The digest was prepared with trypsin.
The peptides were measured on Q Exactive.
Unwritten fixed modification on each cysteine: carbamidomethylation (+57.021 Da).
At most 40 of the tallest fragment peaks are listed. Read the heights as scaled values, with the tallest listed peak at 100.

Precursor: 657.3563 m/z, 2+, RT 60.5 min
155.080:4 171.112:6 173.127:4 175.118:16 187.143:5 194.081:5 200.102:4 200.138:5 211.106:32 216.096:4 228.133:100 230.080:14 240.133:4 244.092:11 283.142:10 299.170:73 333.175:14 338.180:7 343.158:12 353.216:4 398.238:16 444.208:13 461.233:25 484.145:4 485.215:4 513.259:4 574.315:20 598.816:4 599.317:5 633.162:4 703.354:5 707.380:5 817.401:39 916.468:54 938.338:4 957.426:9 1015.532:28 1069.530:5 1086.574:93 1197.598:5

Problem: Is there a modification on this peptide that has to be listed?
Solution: Nope.

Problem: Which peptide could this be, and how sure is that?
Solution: VQAVVNELQGEK (prob. 99%)

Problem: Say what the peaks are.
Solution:
  228.133 b2
  1086.574 y10
  299.170 b3
  916.468 y8
  817.401 y7
  211.106 b2-NH3
  1015.532 y9
  461.233 y4
  574.315 y5
  398.238 b4
  333.175 y3
  444.208 y4-NH3
  343.158 internal VNE
  244.092 internal NE
  171.112 internal AV
  703.354 y6
  599.317 y11-H2O^2+ iso1
  200.138 a2
  1197.598 y11-NH3
  200.102 internal QA
  216.096 internal NE-CO
  598.816 y11-H2O^2+

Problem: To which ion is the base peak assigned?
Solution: Identity of m/z 228.133: b2 - the first 2 residues (VQ), charge 1+.

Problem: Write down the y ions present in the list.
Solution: y3, y4, y5, y6, y7, y8, y9 and y10.

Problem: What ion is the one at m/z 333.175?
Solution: The m/z 333.175 peak is y3, meaning the last 3 residues (GEK), charge 1+.